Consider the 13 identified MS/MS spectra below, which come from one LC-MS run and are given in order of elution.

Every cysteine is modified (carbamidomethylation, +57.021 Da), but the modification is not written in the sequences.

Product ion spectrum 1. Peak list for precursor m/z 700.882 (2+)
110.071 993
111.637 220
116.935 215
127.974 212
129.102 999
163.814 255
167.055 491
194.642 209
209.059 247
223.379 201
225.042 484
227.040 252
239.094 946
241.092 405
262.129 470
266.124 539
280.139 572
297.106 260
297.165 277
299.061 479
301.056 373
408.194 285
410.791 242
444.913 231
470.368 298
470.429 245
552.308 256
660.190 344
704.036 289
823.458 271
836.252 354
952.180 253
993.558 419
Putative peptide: AAHQVAGTLYNKK
Conf.: fairly high, 90%
Could also be: none
Labelled peaks: 110.071 = imm. H | 129.102 = y1-H2O | 262.129 = b3-H2O | 280.139 = b3 | 408.194 = b4 | 552.308 = y4 | 823.458 = y7 | 993.558 = y9

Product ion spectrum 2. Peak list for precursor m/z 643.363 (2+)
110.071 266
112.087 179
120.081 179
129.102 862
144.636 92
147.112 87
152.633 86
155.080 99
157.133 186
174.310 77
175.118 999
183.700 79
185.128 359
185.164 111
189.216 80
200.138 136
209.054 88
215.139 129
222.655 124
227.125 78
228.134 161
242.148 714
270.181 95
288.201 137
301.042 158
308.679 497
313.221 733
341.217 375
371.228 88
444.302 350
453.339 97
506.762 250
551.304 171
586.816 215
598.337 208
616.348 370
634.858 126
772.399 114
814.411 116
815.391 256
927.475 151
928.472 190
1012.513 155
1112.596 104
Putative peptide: LAGVITDGDLRR
Conf.: high, 99%
Could also be: none
Labelled peaks: 112.087 = imm. R-NH3 | 157.133 = a2 | 175.118 = y1 | 185.128 = b2 | 215.139 = internal IT | 228.134 = internal AGV | 242.148 = b3 | 270.181 = internal GVI | 313.221 = a4 | 341.217 = b4 | 371.228 = internal GVIT | 444.302 = y3 | 551.304 = y10++ | 586.816 = y11++ | 598.337 = y5-H2O | 616.348 = y5 | 814.411 = y7-H2O | 815.391 = y7-NH3 | 928.472 = y8-NH3

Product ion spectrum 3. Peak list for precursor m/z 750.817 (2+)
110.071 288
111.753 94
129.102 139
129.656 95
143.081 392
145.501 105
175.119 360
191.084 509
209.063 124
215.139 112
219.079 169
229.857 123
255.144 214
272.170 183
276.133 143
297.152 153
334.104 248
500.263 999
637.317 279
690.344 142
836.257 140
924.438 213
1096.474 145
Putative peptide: SMDAGDTWHPMPR
Conf.: high, 99%
Could also be: none
Labelled peaks: 110.071 = imm. H | 175.119 = y1 | 191.084 = a2 | 219.079 = b2 | 255.144 = y2-NH3 | 272.170 = y2 | 334.104 = b3 | 500.263 = y4 | 637.317 = y5 | 924.438 = y7 | 1096.474 = y9

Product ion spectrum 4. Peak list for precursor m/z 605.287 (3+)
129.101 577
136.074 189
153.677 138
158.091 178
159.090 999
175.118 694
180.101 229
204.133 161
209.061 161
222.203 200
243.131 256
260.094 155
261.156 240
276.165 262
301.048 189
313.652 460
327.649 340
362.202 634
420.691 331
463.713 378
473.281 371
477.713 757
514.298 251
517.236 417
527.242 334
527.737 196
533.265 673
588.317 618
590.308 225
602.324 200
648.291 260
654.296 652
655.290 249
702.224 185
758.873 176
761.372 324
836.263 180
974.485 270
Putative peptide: RSESGHWNVLDGVSDR
Conf.: high, 99%
Could also be: none
Labelled peaks: 158.091 = y1-NH3 | 159.090 = imm. W | 175.118 = y1 | 327.649 = b6++ | 420.691 = b7++ | 477.713 = b8++ | 517.236 = b5 | 527.242 = b9++ | 533.265 = y5 | 648.291 = y6 | 654.296 = b6 | 761.372 = y7 | 974.485 = y9

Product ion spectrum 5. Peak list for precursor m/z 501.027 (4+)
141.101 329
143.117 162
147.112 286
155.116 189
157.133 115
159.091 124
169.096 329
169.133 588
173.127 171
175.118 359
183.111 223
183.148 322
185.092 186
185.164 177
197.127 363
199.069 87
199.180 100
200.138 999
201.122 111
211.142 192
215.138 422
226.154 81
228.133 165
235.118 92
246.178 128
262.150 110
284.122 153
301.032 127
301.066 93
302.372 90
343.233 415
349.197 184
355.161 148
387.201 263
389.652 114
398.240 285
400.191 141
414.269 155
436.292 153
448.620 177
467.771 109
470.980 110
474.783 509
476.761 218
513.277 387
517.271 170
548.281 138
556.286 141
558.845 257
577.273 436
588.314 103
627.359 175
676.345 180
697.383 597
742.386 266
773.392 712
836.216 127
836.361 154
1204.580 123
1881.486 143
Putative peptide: RNEIPKPLPVCPADAPVK
Conf.: fairly high, 90%
Could also be: none
Labelled peaks: 147.112 = y1 | 246.178 = y2 | 284.122 = internal PAD | 343.233 = y3 | 349.197 = y7++ | 355.161 = internal PADA | 400.191 = b3 | 414.269 = y4 | 436.292 = internal IPKP | 474.783 = b8++ | 513.277 = b4 | 697.383 = y7

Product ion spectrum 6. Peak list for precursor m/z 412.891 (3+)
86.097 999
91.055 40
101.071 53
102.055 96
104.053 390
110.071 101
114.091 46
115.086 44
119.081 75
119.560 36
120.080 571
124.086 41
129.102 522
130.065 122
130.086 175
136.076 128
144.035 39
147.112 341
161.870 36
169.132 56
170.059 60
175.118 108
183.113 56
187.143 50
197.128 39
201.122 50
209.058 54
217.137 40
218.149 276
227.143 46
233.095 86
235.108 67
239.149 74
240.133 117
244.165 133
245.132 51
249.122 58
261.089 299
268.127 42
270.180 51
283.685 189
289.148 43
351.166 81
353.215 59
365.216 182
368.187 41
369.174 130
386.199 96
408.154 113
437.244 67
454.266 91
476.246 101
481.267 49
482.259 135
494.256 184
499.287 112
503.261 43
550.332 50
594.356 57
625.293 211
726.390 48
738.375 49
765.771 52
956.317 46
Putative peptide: QKELLMEFAK
Conf.: high, 99%
Could also be: none
Labelled peaks: 86.097 = imm. L/I | 101.071 = a1 | 102.055 = imm. E | 104.053 = imm. M | 120.080 = b2-H2O++ | 129.102 = y1-H2O | 130.086 = y1-NH3 | 147.112 = y1 | 183.113 = y3++ | 201.122 = y2-NH3 | 217.137 = internal LM-CO | 218.149 = y2 | 233.095 = internal ME-CO | 239.149 = b2-H2O | 240.133 = b2-NH3 | 245.132 = internal LM | 261.089 = internal ME | 365.216 = y3 | 368.187 = b3-H2O | 369.174 = b3-NH3 | 386.199 = b3 | 408.154 = internal MEF | 476.246 = y4-H2O | 481.267 = b4-H2O | 482.259 = b4-NH3 | 494.256 = y4 | 499.287 = b4 | 594.356 = b5-H2O | 625.293 = y5 | 726.390 = b6-NH3 | 738.375 = y6

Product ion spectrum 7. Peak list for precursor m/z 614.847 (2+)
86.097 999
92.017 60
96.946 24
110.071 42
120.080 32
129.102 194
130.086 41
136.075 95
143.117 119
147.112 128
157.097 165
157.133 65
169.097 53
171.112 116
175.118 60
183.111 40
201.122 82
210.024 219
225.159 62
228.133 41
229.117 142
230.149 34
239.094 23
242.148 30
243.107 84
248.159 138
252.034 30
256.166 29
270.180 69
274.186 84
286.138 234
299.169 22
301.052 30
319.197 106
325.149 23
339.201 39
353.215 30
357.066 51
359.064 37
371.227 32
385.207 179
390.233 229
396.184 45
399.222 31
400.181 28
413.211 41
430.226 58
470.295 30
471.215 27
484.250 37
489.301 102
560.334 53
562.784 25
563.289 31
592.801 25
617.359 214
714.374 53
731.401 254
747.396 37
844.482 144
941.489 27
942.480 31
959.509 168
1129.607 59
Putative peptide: VGLDLNGAVAATK
Conf.: high, 99%
Could also be: none
Labelled peaks: 86.097 = imm. L/I | 129.102 = a2 | 130.086 = y1-NH3 | 143.117 = internal GL-CO | 147.112 = y1 | 157.097 = b2 | 171.112 = internal GL | 201.122 = internal LD-CO | 228.133 = internal LN | 229.117 = internal LD | 230.149 = y2-H2O | 242.148 = internal AVA | 243.107 = internal NGA | 248.159 = y2 | 270.180 = b3 | 286.138 = internal GLD | 299.169 = internal GAVA | 319.197 = y3 | 385.207 = b4 | 390.233 = y4 | 399.222 = internal GLDL | 400.181 = internal DLNG | 489.301 = y5 | 560.334 = y6 | 617.359 = y7 | 714.374 = y8-NH3 | 731.401 = y8 | 844.482 = y9 | 942.480 = y10-NH3 | 959.509 = y10 | 1129.607 = y12

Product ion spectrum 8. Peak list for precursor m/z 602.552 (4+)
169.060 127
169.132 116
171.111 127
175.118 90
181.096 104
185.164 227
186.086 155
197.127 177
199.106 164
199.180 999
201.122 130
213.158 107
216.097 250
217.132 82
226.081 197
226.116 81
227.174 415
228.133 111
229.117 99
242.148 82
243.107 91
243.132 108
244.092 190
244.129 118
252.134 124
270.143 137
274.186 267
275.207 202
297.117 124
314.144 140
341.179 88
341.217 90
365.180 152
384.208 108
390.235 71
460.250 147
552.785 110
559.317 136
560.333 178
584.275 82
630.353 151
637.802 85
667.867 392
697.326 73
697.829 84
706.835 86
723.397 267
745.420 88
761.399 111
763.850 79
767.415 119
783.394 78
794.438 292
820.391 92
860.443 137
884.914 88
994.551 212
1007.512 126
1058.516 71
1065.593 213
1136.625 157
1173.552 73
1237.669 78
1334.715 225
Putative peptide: ANQLLVEIDHTDYQHAVNQAK
Conf.: high, 99%
Could also be: none
Labelled peaks: 169.060 = b2-NH3 | 186.086 = b2 | 201.122 = y2-NH3 | 297.117 = b3-NH3 | 314.144 = b3 | 384.208 = y7++ | 460.250 = y4 | 559.317 = y5 | 630.353 = y6 | 637.802 = y11++ | 697.326 = y12-H2O++ | 697.829 = y12-NH3++ | 763.850 = y13++ | 767.415 = y7 | 820.391 = y14++ | 884.914 = y15++ | 1173.552 = y10
Likely co-fragmented peptide: IINEPTAASLAYGLDKK (3+), giving 227.174 = b2 | 275.207 = y2 | 341.217 = b3 | 390.235 = y3 | 723.397 = y6 | 794.438 = y7 | 994.551 = y9 | 1065.593 = y10 | 1136.625 = y11 | 1237.669 = y12

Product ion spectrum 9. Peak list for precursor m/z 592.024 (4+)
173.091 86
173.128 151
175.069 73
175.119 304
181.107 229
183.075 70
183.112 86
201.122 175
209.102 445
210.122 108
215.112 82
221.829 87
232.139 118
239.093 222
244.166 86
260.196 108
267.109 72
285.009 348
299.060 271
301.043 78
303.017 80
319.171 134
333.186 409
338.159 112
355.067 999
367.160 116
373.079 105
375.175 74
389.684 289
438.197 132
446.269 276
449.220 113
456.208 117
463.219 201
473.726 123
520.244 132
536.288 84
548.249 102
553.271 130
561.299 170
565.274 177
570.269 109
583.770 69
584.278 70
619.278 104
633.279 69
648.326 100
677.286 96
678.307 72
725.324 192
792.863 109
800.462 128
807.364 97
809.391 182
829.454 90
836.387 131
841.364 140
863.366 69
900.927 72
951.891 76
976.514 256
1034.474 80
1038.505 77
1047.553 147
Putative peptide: EAVEHEWFRPEGYSSDLTGR
Conf.: fairly high, 90%
Could also be: none
Labelled peaks: 173.091 = a2 | 175.119 = y1 | 183.075 = b2-H2O | 215.112 = y2-NH3 | 232.139 = y2 | 333.186 = y3 | 446.269 = y4 | 548.249 = b5-H2O | 561.299 = y5 | 583.770 = b9-H2O++ | 648.326 = y6 | 677.286 = b6-H2O | 678.307 = b17+++ | 725.324 = b12-H2O++ | 863.366 = b7-H2O | 951.891 = b16-NH3++

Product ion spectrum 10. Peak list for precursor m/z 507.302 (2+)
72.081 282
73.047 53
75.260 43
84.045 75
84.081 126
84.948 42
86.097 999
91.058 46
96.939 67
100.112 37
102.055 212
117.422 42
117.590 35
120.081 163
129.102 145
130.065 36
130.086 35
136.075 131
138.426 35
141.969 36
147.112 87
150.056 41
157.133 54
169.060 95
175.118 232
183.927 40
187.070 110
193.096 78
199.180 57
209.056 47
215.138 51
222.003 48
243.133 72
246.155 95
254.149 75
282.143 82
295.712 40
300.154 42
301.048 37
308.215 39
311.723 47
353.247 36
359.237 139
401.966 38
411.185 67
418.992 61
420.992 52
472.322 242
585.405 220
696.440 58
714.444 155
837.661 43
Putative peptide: EGLELLLAR
Conf.: high, 99%
Could also be: none
Labelled peaks: 84.045 = imm. E-H2O | 86.097 = imm. L/I | 102.055 = a1 | 169.060 = b2-H2O | 175.118 = y1 | 187.070 = b2 | 215.138 = internal LE-CO | 243.133 = internal LE | 246.155 = y2 | 282.143 = b3-H2O | 300.154 = b3 | 359.237 = y3 | 411.185 = b4-H2O | 472.322 = y4 | 585.405 = y5 | 696.440 = y6-H2O | 714.444 = y6

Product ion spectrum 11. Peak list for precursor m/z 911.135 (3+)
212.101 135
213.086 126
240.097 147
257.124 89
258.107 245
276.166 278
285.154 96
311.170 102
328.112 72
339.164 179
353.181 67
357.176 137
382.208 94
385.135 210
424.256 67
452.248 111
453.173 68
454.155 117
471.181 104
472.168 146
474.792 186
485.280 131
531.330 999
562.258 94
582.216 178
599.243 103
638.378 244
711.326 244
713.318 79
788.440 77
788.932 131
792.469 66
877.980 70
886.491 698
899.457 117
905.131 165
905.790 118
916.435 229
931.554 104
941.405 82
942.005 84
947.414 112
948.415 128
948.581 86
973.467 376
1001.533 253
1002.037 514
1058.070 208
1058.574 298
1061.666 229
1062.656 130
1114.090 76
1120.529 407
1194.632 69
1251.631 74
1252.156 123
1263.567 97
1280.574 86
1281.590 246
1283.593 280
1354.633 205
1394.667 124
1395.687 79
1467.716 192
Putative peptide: QTDGSQLTEPVGQDVDLPPLRPVGGR
Conf.: fairly high, 90%
Could also be: none
Labelled peaks: 212.101 = b2-H2O | 213.086 = b2-NH3 | 285.154 = internal VGQ | 311.170 = internal PVGG | 328.112 = b3-NH3 | 382.208 = internal PVGQ | 385.135 = b4-NH3 | 471.181 = b5-H2O | 472.168 = b5-NH3 | 474.792 = y9++ | 485.280 = y5 | 531.330 = y10++ | 599.243 = b6-H2O | 638.378 = y12++ | 713.318 = b7-NH3 | 788.440 = y15++ | 877.980 = y17-NH3++ | 886.491 = y17++ | 905.131 = parent-H2O+++ | 931.554 = y9-NH3 | 942.005 = y18-H2O++ | 948.581 = y9 | 1001.533 = y19++ | 1002.037 = y19++ M+1 | 1058.070 = y20++ | 1058.574 = y20++ M+1 | 1061.666 = y10 | 1251.631 = y24++

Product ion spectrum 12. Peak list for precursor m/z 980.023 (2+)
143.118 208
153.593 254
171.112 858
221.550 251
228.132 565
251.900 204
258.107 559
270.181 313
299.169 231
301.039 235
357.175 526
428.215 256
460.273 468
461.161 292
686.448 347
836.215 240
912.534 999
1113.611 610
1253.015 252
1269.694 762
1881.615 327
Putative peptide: VAVQEYGVSNPELLEALK
Conf.: fairly high, 90%
Could also be: none
Labelled peaks: 143.118 = a2 | 171.112 = b2 | 228.132 = internal VQ | 258.107 = internal QE | 270.181 = b3 | 299.169 = internal AVQ | 357.175 = internal VQE | 460.273 = y4 | 686.448 = y6 | 912.534 = y8 | 1113.611 = y10 | 1269.694 = y12

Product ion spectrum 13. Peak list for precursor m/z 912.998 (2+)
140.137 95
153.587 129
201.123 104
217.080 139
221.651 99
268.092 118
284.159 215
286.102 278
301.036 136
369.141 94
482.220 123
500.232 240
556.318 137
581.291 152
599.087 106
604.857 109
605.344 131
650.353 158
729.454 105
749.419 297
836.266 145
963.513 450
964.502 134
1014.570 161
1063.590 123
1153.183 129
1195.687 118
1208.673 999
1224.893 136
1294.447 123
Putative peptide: DTSLTVPPGVEGIVVDVK
Conf.: fairly high, 90%
Could also be: none
Labelled peaks: 217.080 = b2 | 286.102 = b3-H2O | 500.232 = b5-H2O | 556.318 = y11++ | 604.857 = y12++ | 729.454 = y7 | 1014.570 = y10 | 1208.673 = y12

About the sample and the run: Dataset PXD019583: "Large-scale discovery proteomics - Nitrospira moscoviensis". The sample was obtained from Nitrospira moscoviensis. The sample: run type: fraction series; strain: M-1; genome: NZ_CP011801.1; material: cells; medium: NOB mineral salts medium with nitrite; setting: membrane bioreactor, steady state; extract: soluble protein fraction, high pH reversed-phase fractionated; fraction: high pH fraction 4. Digest: trypsin. Tandem mass spectra were obtained on Q Exactive.